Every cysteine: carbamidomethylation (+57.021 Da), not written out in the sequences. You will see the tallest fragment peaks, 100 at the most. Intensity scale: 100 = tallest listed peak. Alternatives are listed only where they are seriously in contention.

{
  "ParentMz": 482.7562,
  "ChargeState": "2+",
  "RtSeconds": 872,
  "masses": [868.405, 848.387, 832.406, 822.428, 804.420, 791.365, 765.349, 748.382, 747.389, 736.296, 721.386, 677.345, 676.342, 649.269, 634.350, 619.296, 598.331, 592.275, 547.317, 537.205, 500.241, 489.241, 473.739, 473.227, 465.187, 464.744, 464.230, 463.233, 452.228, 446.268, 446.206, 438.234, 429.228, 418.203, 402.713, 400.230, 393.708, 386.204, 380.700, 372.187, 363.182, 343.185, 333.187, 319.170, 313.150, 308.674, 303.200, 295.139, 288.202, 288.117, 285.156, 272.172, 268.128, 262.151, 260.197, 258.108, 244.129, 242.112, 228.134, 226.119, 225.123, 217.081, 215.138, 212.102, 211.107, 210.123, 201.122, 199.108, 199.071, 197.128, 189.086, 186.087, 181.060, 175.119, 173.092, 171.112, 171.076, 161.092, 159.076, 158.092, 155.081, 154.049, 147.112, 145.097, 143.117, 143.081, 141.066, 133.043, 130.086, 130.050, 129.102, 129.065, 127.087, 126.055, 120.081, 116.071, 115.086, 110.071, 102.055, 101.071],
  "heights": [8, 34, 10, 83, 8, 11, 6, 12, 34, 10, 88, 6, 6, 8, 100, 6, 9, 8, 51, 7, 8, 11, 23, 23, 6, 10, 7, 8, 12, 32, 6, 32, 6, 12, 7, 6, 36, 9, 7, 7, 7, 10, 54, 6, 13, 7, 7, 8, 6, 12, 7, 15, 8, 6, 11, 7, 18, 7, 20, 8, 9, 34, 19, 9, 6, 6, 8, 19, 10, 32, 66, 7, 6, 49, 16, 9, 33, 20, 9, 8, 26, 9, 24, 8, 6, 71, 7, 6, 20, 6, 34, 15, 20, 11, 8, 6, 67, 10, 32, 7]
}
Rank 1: AATSSTLGTR, 99%
Chemical formula: C38H69N13O16 | Calculated monoisotopic mass: 963.4985 Da | Error: -0.7 ppm | Share of listed intensity explained: 39% | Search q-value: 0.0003 | Protein's organism: Marchantia polymorpha | Order not shown by the fragments: G8-T9
Labelled peaks:
175.119  y1+
333.187  y3+
446.268  y4+
547.317  y5+
634.350  y6+
721.386  y7+
822.428  y8+
143.081  b2+
244.129  b3+
158.092  y1-NH3+
308.674  y6-H2O++
804.420  y8-H2O+
402.713  y8-H2O++
438.234  y9-H2O++
226.119  b3-H2O+
313.150  b4-H2O+
115.086  a2+

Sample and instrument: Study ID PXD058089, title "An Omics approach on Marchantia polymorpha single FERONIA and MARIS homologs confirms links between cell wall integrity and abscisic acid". The analysed material came from Marchantia polymorpha. Sample details: run type: fraction series; material: thallus with rhizoids; pooled conditions: Tak-1, Tak-2, Mpfer-1, Mpmri-1; extract: strong cation exchange fractionation; fraction: SCX fraction 5. The protein sample was treated with trypsin for digestion. Data were collected with HCD fragmentation on Q Exactive Plus.